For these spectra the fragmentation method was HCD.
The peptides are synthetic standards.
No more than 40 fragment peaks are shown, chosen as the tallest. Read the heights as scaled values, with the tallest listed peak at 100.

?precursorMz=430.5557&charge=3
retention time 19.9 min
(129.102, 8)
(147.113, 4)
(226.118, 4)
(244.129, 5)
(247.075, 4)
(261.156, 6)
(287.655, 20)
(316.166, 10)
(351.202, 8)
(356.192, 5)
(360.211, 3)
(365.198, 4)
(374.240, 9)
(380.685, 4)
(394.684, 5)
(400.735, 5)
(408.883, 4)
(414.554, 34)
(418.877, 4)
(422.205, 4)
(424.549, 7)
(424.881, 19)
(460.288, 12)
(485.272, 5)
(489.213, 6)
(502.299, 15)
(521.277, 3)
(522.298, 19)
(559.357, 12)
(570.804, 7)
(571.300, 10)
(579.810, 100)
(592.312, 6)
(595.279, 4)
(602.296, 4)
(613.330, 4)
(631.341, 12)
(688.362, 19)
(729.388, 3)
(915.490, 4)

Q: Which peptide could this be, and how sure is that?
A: MDKNIGEQLNK 99%

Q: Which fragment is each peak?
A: 579.810: y10++, 424.881: p-NH3+++, 688.362: y6, 522.298: y9++, 502.299: y4, 631.341: y5, 571.300: y10-NH3++, 374.240: y3, 129.102: y1-H2O, 570.804: y10-H2O++, 424.549: p-H2O+++, 261.156: y2, 489.213: b4, 356.192: int. QLN, 485.272: y4-NH3, 394.684: b7++, 244.129: y2-NH3, 247.075: b2, 915.490: y8, 147.113: y1, 613.330: y5-H2O, 602.296: b5

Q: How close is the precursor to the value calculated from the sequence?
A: Taking 430.5555 as the calculated m/z, the error equals +0.6 ppm.

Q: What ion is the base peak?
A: m/z 579.810: y10++, the last 10 residues (DKNIGEQLNK), charge 2+.

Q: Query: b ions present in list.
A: b2, b4, b5 and b7.

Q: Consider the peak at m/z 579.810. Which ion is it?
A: m/z 579.810 is due to y10++, that is, the last 10 residues (DKNIGEQLNK), charge 2+.